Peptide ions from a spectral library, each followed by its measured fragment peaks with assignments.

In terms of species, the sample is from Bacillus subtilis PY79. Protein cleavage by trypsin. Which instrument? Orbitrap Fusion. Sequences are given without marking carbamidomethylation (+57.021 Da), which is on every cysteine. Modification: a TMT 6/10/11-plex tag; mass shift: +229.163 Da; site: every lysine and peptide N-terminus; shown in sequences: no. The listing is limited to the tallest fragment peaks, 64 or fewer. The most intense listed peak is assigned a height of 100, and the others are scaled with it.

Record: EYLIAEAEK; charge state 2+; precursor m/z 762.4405
```
101.071 <4>
102.055 <3> E immonium
110.071 <3>
120.081 <2>
136.075 <5> Y immonium
159.092 <5>
173.056 <4>
175.119 <3>
176.160 <4>
188.160 <3>
213.087 <1>
230.170 <34> intact tag
240.098 <5>
241.082 <3>
248.181 <3>
258.109 <7>
259.266 <100>
283.104 <1>
301.114 <6>
301.130 <1>
331.218 <6> a1
359.213 <17> b1
369.141 <1>
372.168 <1>
376.276 <28> y1
393.234 <2>
430.158 <3>
447.314 <16>
459.219 <2>
475.345 <1>
494.282 <5> a2
505.320 <4> y2
522.277 <20> b2
550.301 <1>
567.201 <2>
576.356 <8> y3
594.383 <11>
607.366 <7> a3
612.244 <2>
635.362 <24> b3
663.311 <1>
673.447 <3>
705.403 <7> y4
706.416 <2>
720.451 <2> a4
722.442 <5>
748.445 <14> b4
768.377 <2>
776.437 <14> y5
793.479 <4>
819.483 <8> b5
889.520 <7> y6
890.510 <1>
896.440 <2>
907.521 <4>
920.528 <1> a6
948.525 <10> b6
1002.604 <3> y7
1019.561 <3> b7
1148.608 <2> b8
1165.666 <3> y8
1294.713 <2>
1347.730 <1>
1365.743 <13>
```
Probability correct: 0.99

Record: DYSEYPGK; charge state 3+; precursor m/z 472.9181
```
102.055 <6> E immonium
110.071 <16>
115.087 <3>
119.049 <4>
136.076 <74> Y immonium
167.093 <4>
173.092 <3>
175.119 <8>
176.160 <5>
178.230 <3>
188.160 <3>
195.088 <6>
199.072 <2>
230.114 <3>
230.171 <45> intact tag
248.181 <11>
259.264 <100>
273.213 <3>
294.157 <5>
309.168 <3>
315.177 <2>
316.200 <4>
321.157 <4>
331.219 <2>
338.183 <5>
345.198 <23> b1
358.230 <2>
359.214 <7>
372.225 <2>
373.216 <4>
376.276 <49> y1
386.261 <3>
429.303 <3>
433.298 <78> y2
445.262 <2>
445.304 <5>
447.314 <5>
457.298 <9>
475.345 <3>
480.267 <10> a2
508.261 <14> b2
508.294 <5>
509.292 <11>
530.351 <94> y3
567.299 <13> a3
570.382 <5>
577.283 <16> b3-H2O
595.294 <38> b3
607.357 <7>
608.360 <15>
629.399 <4>
663.436 <3>
678.331 <4>
696.342 <46> a4
699.425 <3>
706.326 <8> b4-H2O
719.426 <14>
724.336 <64> b4
745.422 <3>
802.441 <4>
859.405 <9> a5
887.398 <4> b5
1258.651 <5>
1415.778 <4>
```
Probability correct: 0.99

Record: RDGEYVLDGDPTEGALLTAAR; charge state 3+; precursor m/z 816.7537
```
110.071 <9>
120.081 <4>
136.076 <11> Y immonium
158.093 <4> y1-NH3
171.113 <4>
175.119 <16> y1
176.160 <4>
178.234 <5>
181.098 <3>
201.124 <3>
213.088 <7> int. DP
230.171 <30> intact tag
248.182 <6>
259.268 <100>
344.251 <6>
376.277 <24>
386.272 <6> b1
404.283 <19>
418.242 <5> y4
429.314 <10>
463.309 <7>
484.273 <5> b2-NH3
489.362 <6>
501.300 <30> b2
531.326 <8> y5
541.298 <3> b3-NH3
601.344 <14>
609.214 <4>
644.411 <8> y6
659.369 <5> a4
670.338 <7> b4-NH3
675.834 <5>
687.363 <19> b4
715.446 <4> y7
721.397 <4>
751.494 <4>
772.470 <22> y8
822.434 <21> a5
833.401 <9> b5-NH3
850.428 <23> b5
883.500 <4> y9-H2O
888.441 <4>
901.512 <17> y9
921.501 <28> a6
932.473 <5> b6-NH3
935.528 <6>
949.496 <20> b6
1002.560 <15> y10
1024.588 <6>
1034.585 <6> a7
1046.573 <6>
1048.605 <4>
1055.581 <4>
1062.580 <6> b7
1081.596 <3> y11-H2O
1099.611 <43> y11
1177.609 <28> b8
1192.528 <4>
1290.652 <7>
1349.654 <30> b10
1457.647 <5>
1474.797 <4>
1589.802 <12>
1615.779 <14>
```
Probability correct: 0.99

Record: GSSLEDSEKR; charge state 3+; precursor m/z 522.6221
```
102.055 <3> E immonium
110.072 <2>
173.056 <3>
175.119 <10> y1
176.160 <2>
188.160 <2>
230.171 <14> intact tag
244.094 <5>
259.267 <70>
346.230 <1> a2
357.226 <1>
374.225 <3> b2
374.253 <2>
376.277 <3>
433.262 <2> a3
443.247 <2> b3-H2O
461.257 <13> b3
473.330 <10>
515.352 <5> y2-NH3
516.620 <2> precursor-H2O 3+
532.378 <23> y2
546.347 <5> a4
573.302 <2>
574.342 <13> b4
590.328 <6>
641.421 <1>
642.423 <3>
644.395 <2> y3-NH3
675.390 <3> a5
695.364 <3>
703.385 <8> b5
720.411 <2>
730.445 <3> y4-H2O
731.427 <4> y4-NH3
746.426 <2>
748.453 <45> y4
803.448 <2>
818.411 <24> b6
846.454 <3> y5-NH3
863.483 <9> y5
905.443 <3> b7
975.500 <2> y6-NH3
1006.491 <3> a8
1034.488 <6> b8
1043.580 <4>
1051.513 <3>
1178.565 <2>
1192.640 <3> y8
1215.564 <1>
1232.582 <6>
1249.604 <13>
1251.601 <16>
1278.598 <2>
1279.673 <3> y9
1318.685 <2>
1336.694 <10>
1363.748 <2>
1372.689 <2>
1377.724 <3>
1390.709 <23>
1407.728 <72>
1436.729 <2>
1535.848 <2>
1565.858 <100> precursor
```
Probability correct: 0.99

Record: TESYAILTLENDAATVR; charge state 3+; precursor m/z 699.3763
```
102.055 <3> E immonium
110.071 <4>
120.081 <3>
136.076 <9> Y immonium
171.113 <2>
175.119 <12> y1
187.145 <6> int. LT-CO
197.129 <4> int. LT-H2O
199.108 <3>
215.140 <5> int. LT
227.103 <2>
230.171 <12> intact tag
243.135 <3> int. LE
248.181 <2>
259.267 <26>
274.188 <2> y2
303.179 <3>
310.214 <3>
315.167 <2>
328.151 <6>
341.110 <2>
375.236 <3> y3
376.277 <12>
401.240 <2>
401.272 <2>
441.236 <2>
446.274 <5> y4
460.261 <4> b2
463.310 <3>
473.330 <4>
489.361 <3>
517.311 <23> y5
529.277 <10>
547.294 <13> b3
571.385 <2>
632.338 <6> y6
642.359 <3>
667.360 <2>
681.391 <3>
682.363 <9> a4
692.348 <4> b4-H2O
710.358 <41> b4
729.358 <2> y7-NH3
746.382 <19> y7
753.400 <10> a5
763.385 <2> b5-H2O
780.395 <2>
781.395 <100> b5
857.413 <4> y8-H2O
858.403 <4> y8-NH3
866.484 <6> a6
875.424 <30> y8
894.479 <47> b6
956.518 <4>
988.508 <17> y9
1007.563 <8> b7
1045.530 <2>
1072.537 <2> y10-NH3
1089.556 <16> y10
1090.585 <9>
1091.602 <3>
1108.610 <3> b8
1184.629 <3> y11-H2O
1202.638 <6> y11
```
Probability correct: 0.99